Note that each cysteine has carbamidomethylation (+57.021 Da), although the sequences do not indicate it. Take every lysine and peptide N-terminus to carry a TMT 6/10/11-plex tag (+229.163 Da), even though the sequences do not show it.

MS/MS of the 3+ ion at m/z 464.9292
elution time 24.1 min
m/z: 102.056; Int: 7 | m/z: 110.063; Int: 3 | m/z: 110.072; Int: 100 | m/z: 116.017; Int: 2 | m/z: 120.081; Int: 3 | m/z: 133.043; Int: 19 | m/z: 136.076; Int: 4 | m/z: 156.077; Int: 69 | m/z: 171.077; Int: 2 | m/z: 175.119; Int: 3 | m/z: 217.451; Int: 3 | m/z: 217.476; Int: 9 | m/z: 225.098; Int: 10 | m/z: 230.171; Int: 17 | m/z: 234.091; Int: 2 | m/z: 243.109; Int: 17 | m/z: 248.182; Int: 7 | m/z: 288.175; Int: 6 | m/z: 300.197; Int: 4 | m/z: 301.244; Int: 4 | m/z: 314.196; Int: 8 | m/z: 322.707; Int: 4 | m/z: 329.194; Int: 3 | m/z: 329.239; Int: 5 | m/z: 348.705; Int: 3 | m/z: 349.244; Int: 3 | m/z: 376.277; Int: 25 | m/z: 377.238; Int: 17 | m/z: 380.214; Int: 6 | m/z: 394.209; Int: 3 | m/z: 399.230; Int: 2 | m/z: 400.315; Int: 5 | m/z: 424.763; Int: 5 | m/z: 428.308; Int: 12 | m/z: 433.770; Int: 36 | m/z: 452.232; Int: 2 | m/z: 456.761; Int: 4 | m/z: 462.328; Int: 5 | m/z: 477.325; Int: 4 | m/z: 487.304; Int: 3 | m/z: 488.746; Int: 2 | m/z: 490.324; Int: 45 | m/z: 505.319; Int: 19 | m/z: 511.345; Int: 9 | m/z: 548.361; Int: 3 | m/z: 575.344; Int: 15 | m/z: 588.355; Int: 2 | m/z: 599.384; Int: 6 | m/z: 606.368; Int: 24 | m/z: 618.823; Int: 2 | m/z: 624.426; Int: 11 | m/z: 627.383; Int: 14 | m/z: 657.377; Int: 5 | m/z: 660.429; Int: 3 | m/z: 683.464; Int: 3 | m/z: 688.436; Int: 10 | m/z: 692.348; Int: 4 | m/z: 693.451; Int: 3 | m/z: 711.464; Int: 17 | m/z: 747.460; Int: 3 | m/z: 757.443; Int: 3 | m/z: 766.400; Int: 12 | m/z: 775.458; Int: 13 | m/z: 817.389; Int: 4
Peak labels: 102.056 [immonium E]; 110.072 [immonium H]; 120.081 [immonium F]; 133.043 [immonium C(cam)]; 230.171 [whole tag]; 314.196 [b3++]; 349.244 [a1]; 376.277 [y1]; 377.238 [b1]; 394.209 [b4++]; 452.232 [y5++]; 462.328 [a2]; 487.304 [y2-H2O]; 490.324 [b2]; 505.319 [y2]; 588.355 [y3-H2O]; 599.384 [a3]; 606.368 [y3]; 627.383 [b3]; 766.400 [y4]
Ranked matches:
* FLHCTEK: confident, 99%
Mods: only the fixed ones
Formula: C57[13C]8H103N13[15N]2O16S
Calculated monoisotopic mass: 1391.7637 Da
Mass error: +1.5 ppm
Bond coverage: 6 of 6
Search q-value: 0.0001
Source protein: U5 small nuclear ribonucleoprotein 200 kDa helicase (Snrnp200, F1LNJ2)
Residues: 1592-1598
Neutral mass: 1391.766 Da

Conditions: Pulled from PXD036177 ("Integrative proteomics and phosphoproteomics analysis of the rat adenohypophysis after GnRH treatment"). The sample was sourced from Rattus norvegicus. The sample: material: adenohypophysis; multiplexed conditions: negative control and GnRH (gonadorelin) treated. Digest: trypsin. Precursors were fragmented using HCD; instrument: Q Exactive HF.